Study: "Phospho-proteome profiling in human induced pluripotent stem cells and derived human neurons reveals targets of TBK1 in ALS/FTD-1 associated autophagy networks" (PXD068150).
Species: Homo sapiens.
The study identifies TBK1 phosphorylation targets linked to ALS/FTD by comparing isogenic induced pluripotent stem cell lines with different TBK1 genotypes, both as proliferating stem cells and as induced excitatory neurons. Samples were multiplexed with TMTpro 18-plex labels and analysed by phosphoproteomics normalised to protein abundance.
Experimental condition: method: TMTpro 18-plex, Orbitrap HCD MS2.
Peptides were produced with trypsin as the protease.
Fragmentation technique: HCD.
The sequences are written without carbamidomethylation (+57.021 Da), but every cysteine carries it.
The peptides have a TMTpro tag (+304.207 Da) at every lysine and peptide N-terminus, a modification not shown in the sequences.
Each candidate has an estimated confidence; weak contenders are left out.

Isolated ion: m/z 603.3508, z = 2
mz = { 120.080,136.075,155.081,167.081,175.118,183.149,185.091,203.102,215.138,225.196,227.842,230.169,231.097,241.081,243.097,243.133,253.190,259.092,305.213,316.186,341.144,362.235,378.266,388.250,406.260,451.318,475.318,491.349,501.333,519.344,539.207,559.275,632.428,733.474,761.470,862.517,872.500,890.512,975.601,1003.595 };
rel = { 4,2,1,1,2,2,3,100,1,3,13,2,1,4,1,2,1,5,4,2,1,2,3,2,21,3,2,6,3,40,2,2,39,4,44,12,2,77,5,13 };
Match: TLIEELPS - 0.98
PTMs: only the fixed ones; Formula: C48[13C]7H93N9[15N]2O18; Monoisotopic mass: 1204.6876 Da; Precursor error: -0.4 ppm; Bonds covered: 6 of 7; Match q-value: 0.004; Protein's organism: Homo sapiens; Neutral mass: 1204.687 Da; Residues whose order the peaks leave open: P7-S8
Fragment assignments: 185.091 y2-H2O; 203.102 y2; 215.138 int. IE-CO; 231.097 int. EE-CO; 241.081 int. EE-H2O; 243.133 int. IE; 259.092 int. EE; 305.213 tag ion; 316.186 y3; 378.266 a1; 406.260 b1; 491.349 a2; 501.333 b2-H2O; 519.344 b2; 632.428 b3; 733.474 a4; 761.470 b4; 862.517 a5; 872.500 b5-H2O; 890.512 b5; 975.601 a6; 1003.595 b6